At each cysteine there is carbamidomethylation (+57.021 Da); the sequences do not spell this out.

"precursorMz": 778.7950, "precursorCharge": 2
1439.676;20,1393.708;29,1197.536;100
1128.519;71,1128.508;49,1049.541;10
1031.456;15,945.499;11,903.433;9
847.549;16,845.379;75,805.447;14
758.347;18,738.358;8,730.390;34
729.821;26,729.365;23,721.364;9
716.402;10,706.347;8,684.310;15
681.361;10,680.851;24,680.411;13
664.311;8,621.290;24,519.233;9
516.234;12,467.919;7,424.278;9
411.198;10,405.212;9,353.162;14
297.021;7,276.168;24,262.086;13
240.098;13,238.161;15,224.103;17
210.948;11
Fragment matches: 262.086 b2+; 276.168 y2+; 405.212 y3+; 516.234 y8++; 621.290 y5+; 758.347 y6+; 845.379 y7+; 1031.456 y8+; 1128.508 y9+; 1197.536 y10-H3PO4+
Peptide matches:
1) TCS[+79.9663]PWSHSEETR	98%
Modifications: phosphorylation on S3 | Formula: C60H90N19O26PS | Calculated mass: 1555.5763 Da | Intensity explained: 41% | Cleavages seen: 8 of 11 | Protein's organism: Homo sapiens | Precursor neutral mass: 1555.575 Da | Stretches of unproven order: T1-C2, S8-E9, T11-R12

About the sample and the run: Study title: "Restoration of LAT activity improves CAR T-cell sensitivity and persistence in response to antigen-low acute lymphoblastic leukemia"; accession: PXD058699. The specimen is from Homo sapiens. Enzyme: trypsin. Run on Q Exactive HF-X. Multiply charged fragments may be listed at their singly charged m/z, since the data were charge-deconvoluted.